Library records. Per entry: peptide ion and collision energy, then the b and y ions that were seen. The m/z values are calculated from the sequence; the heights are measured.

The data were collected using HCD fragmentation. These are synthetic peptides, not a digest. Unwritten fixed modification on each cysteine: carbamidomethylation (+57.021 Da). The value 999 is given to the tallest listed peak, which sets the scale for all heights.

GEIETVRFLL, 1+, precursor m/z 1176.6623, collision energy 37
187.071	486	b_2
300.155	999	b_3
429.198	610	b_4
530.246	391	b_5
629.314	258	b_6
748.472	611	y_6
785.415	951	b_7
877.514	447	y_7
990.598	858	y_8
1045.568	298	b_9

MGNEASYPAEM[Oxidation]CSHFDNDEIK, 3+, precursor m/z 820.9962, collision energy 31
147.113	135	y_1
260.197	143	y_2
303.112	178	b_3
389.239	34	y_3
432.155	37	b_4
503.192	39	b_5
504.266	35	y_4
618.309	60	y_5
706.284	57	y_11++
733.336	123	y_6
770.806	40	y_12++
806.324	55	y_13++
854.851	999	y_14++
880.405	130	y_7
936.382	185	y_15++
979.898	47	y_16++
1015.417	155	y_17++
1017.464	107	y_8
1104.496	31	y_9
1264.526	38	y_10
1708.694	57	y_14

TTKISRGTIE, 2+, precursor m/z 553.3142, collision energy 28
148.060	102	y_1
203.103	194	b_2
261.145	82	y_2
331.198	101	b_3
344.211	7	b_6++
372.722	8	b_7++
419.214	11	y_4
423.246	105	b_8++
444.282	163	b_4
452.267	999	y_8++
479.788	360	b_9++
502.790	257	y_9++
531.314	198	b_5
575.315	42	y_5
662.347	410	y_6
687.415	30	b_6
744.436	12	b_7
775.431	545	y_7
845.484	75	b_8
903.526	283	y_8
958.568	61	b_9
1004.573	11	y_9

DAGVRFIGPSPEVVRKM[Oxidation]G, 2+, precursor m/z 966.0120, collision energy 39
187.071	326	b_2
244.093	999	b_3
343.161	334	b_4
499.262	535	b_5
606.339	110	y_5
646.331	111	b_6
759.415	296	b_7
790.931	303	b_15++
816.436	350	b_8
854.978	282	b_16++
908.499	216	y_17++
1000.521	590	b_10
1226.616	497	b_12

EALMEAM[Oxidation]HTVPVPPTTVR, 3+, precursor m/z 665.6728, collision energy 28
175.119	44	y_1
201.087	161	b_2
274.187	15	y_2
287.171	36	y_5++
314.171	115	b_3
335.698	999	y_6++
433.758	78	y_8++
515.720	77	b_9++
565.254	18	b_10++
573.336	205	y_5
613.781	15	b_11++
670.388	926	y_6
711.382	46	y_13++
769.457	22	y_7
775.903	72	y_14++
841.424	156	y_15++
866.509	885	y_8
897.966	116	y_16++
965.578	44	y_9
1030.433	59	b_9
1129.502	151	b_10
1325.623	51	b_12

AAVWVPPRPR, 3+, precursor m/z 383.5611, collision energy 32
143.081	111	b_2
175.119	35	y_1
242.150	13	b_3
263.166	38	y_4++
272.172	32	y_2
311.693	999	y_5++
361.227	249	y_6++
428.273	12	y_3
454.267	219	y_7++
503.801	112	y_8++
525.326	118	y_4
539.319	38	y_9++
622.378	561	y_5
721.447	62	y_6
907.526	17	y_7